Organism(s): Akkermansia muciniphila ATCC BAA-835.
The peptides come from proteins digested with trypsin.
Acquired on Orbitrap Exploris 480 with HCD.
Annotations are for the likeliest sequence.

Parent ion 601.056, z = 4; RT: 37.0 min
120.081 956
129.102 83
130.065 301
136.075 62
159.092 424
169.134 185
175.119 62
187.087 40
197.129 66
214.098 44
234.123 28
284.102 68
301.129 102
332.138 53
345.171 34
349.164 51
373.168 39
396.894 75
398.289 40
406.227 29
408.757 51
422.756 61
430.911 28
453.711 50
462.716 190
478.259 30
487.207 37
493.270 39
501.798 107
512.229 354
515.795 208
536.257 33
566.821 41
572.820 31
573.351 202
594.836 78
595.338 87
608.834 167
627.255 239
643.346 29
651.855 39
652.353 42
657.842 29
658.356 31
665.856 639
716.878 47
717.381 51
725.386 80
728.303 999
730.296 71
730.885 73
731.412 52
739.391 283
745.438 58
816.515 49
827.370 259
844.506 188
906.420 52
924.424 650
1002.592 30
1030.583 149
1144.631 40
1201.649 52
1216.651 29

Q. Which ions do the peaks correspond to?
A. y1 at 175.12 | y2 at 349.16 | y3 at 512.23 | y4 at 627.26 | y5 at 728.30 | y6 at 827.37 | y7 at 924.42 | y7^2 at 462.72 | b3 at 398.29 | b6 at 745.44 | b7 at 844.51 | b7^2 at 422.76 | b8 at 1030.58 | b8^2 at 515.80 | b9^2 at 608.83 | b9^3 at 406.23 | b10^2 at 665.86 | b11^2 at 739.39 | y2-NH3 at 332.14 | y7-H2O at 906.42 | y7-H2O^2 at 453.71 | a8 at 1002.59 | internal PV-CO at 169.13 | internal PV at 197.13 | internal WN at 301.13 | internal WW-CO at 345.17 | internal WW at 373.17 | internal WWN at 487.21 | imm(F) at 120.08 | imm(Y) at 136.08 | imm(W) at 159.09

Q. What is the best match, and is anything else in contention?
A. IKRPSYVWWNFPVTDYC(pam)R
Confidence: 90%
Other possibilities: none